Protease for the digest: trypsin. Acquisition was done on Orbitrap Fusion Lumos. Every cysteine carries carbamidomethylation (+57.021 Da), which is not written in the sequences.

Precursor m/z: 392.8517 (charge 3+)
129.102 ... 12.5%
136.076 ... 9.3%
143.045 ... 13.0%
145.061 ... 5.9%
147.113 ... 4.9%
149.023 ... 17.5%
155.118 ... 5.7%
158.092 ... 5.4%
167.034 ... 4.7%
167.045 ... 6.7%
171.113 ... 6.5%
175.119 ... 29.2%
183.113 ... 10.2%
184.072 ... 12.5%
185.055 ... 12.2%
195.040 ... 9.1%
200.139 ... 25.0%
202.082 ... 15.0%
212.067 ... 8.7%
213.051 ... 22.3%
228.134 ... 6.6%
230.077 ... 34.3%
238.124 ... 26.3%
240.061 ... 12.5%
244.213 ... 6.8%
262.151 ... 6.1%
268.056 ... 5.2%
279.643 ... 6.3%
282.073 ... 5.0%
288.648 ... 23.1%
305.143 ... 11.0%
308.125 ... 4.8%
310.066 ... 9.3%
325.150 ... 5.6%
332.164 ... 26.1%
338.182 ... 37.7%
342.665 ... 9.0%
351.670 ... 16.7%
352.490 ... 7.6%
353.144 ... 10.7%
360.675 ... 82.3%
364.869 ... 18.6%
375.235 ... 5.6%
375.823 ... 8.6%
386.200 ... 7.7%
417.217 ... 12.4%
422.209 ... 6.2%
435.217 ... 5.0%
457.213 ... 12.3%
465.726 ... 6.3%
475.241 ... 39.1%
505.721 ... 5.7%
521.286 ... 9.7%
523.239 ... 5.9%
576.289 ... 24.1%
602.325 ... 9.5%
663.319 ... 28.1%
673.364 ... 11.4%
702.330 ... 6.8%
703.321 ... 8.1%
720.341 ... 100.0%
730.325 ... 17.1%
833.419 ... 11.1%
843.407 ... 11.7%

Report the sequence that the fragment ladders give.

For precursor m/z 392.8517 and charge 3+: neutral mass 1175.533 Da.

We read the y series from the C-terminus, starting from water plus a proton (19.018):
y1 175.119: +156.101 = R
y2 338.182: +163.063 = Y
y3 475.241: +137.059 = H
y4 576.289: +101.048 = T
y5 663.319: +87.030 = S
y6 720.341: +57.022 = G
y7 833.419: +113.078 = L/I
Difference between MH+ and the last y ion: 343.12 = unidentified residues

The steps fix {343.12}LGSTHYR, where a mass stands for residues that they leave open. Any L could be I.

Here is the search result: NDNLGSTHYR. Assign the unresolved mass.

- NDN: calculated 343.113, observed 343.12
Whole peptide: calculated 1175.532 Da, measured 1175.533.

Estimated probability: 99%
Assignments:
imm(Y): 136.076
internal-GS: 145.061
y1-NH3: 158.092
internal-LG: 171.113
y1: 175.119
internal-NL-CO: 200.139
a2: 202.082
b2-H2O: 212.067
b2-NH3: 213.051
internal-NL: 228.134
b2: 230.077
y3 2+: 238.124
y4-H2O 2+: 279.643
y4 2+: 288.648
y5 2+: 332.164
y2: 338.182
y6-H2O 2+: 351.670
y6 2+: 360.675
y7 2+: 417.217
y8-NH3 2+: 465.726
y3: 475.241
y9-NH3 2+: 523.239
y4: 576.289
y5: 663.319
y6-H2O: 702.330
y6-NH3: 703.321
y6: 720.341
y7: 833.419